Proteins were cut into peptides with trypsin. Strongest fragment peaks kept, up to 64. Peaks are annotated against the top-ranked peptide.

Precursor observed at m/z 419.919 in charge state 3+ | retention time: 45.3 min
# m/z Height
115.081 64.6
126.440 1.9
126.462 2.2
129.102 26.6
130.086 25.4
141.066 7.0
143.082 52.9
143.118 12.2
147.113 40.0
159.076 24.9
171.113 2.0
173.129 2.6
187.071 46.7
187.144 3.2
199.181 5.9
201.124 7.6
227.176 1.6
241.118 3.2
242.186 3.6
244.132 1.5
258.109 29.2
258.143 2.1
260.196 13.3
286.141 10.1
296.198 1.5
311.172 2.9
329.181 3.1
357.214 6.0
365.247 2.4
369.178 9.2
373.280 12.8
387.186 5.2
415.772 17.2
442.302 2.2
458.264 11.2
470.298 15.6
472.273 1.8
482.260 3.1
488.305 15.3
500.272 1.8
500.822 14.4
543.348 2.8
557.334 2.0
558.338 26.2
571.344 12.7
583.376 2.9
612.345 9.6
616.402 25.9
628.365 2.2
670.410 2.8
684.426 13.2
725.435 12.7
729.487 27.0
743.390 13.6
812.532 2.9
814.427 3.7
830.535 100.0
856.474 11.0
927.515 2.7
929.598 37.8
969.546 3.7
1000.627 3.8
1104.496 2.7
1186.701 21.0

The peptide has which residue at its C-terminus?
K = lysine.

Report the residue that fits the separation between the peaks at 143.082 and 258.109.
gap=115.027; residue=aspartate (D); residue mass=115.027

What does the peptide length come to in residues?
Length: 12 residues.

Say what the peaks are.
147.113,y1
260.196,y2
373.280,y3
187.144,y3 2+
488.305,y4
616.402,y5
729.487,y6
365.247,y6 2+
830.535,y7
415.772,y7 2+
929.598,y8
1000.627,y9
500.822,y9 2+
558.338,y10 2+
1186.701,y11
143.082,b2
258.109,b3
129.102,y1-H2O
130.086,y1-NH3
242.186,y2-H2O
470.298,y4-H2O
812.532,y7-H2O
143.118,int AV-CO
159.076,int AD-CO
171.113,int AV
173.129,int VT-CO
187.071,int AD
199.181,int II-CO
201.124,int VT
227.176,int II
244.132,int KD
286.141,int DAV
357.214,int LKD
387.186,int DAVT
442.302,int VTLK
458.264,int TLKD

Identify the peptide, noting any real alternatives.
AADAVTLKDIIK, 99%

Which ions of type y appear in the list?
y1, y2, y3, y4, y5, y6, y7, y8, y9, y10 and y11.

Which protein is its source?
Transaldolase (SMACR_05032, A0A8S9A325), residues 308 to 319.

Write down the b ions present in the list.
b2 and b3.

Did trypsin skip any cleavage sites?
The count is 1, after K8.